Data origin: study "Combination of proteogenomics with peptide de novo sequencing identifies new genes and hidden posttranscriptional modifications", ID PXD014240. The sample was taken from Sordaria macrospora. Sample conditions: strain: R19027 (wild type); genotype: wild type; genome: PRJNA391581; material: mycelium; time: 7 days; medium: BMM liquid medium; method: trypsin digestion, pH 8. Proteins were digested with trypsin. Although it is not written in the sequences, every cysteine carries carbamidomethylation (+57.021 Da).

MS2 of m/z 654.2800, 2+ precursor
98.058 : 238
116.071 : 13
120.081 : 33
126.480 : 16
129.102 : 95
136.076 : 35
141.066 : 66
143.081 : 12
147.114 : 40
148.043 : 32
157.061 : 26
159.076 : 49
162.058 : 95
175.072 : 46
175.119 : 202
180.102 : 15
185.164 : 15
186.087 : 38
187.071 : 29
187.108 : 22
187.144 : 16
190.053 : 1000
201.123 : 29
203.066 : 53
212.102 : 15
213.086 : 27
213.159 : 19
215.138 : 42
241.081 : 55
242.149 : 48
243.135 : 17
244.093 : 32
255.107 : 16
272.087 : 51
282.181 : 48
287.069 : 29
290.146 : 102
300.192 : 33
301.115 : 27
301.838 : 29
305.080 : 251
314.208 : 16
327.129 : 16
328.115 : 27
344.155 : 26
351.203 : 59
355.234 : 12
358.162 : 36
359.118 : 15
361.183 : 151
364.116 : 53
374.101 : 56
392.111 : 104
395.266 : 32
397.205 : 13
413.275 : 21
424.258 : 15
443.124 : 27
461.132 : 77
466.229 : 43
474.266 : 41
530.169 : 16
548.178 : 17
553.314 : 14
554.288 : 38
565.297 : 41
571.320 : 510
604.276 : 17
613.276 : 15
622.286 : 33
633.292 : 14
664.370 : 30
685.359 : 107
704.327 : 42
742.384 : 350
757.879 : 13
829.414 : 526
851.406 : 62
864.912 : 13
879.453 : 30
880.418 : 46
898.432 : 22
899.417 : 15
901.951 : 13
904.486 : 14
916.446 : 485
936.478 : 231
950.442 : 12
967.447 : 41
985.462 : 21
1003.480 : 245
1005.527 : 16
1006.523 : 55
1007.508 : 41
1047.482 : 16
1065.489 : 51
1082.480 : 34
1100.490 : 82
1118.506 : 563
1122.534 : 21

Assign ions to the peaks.
b1 at 190.053, y11 at 1118.506, y8 at 829.414, y5 at 571.320, y9 at 916.446, y7 at 742.384, b2 at 305.080, y10 at 1003.480, y1 at 175.119, y3 at 361.183, y6 at 685.359, b3 at 392.111, y2 at 290.146, a1 at 162.058, y11-H2O at 1100.490, b4-H2O at 461.132, b3-H2O at 374.101, b2-CH4SO at 241.081, int(DS) at 203.066, a3 at 364.116, int(AD-CO) at 159.076, int(PLA) at 282.181, int(SS) at 175.072, y4 at 474.266, y5-NH3 at 554.288, b2-H2O at 287.069, int(AD) at 187.071, b3-CH4SO at 328.115, y3-NH3 at 344.155, int(SS-H2O) at 157.061, y9-H2O at 898.432, y10-H2O at 985.462, int(NP) at 212.102, y9-NH3 at 899.417, y5-H2O at 553.314, int(PLAD) at 397.205

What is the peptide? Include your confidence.
#1 [+42.0106]-M[+15.9949]DSSSGNPLADR	secure, 99%

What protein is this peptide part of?
Uncharacterized protein (SMACR_05899, A0A8S8ZU42), residues 1 to 12.

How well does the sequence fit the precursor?
Against the calculated m/z of 654.2802, the error is -0.4 ppm.

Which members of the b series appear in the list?
b1, b2 and b3.

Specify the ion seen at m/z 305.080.
The peak at m/z 305.080 is b2: the first 2 residues (MD), charge 1+.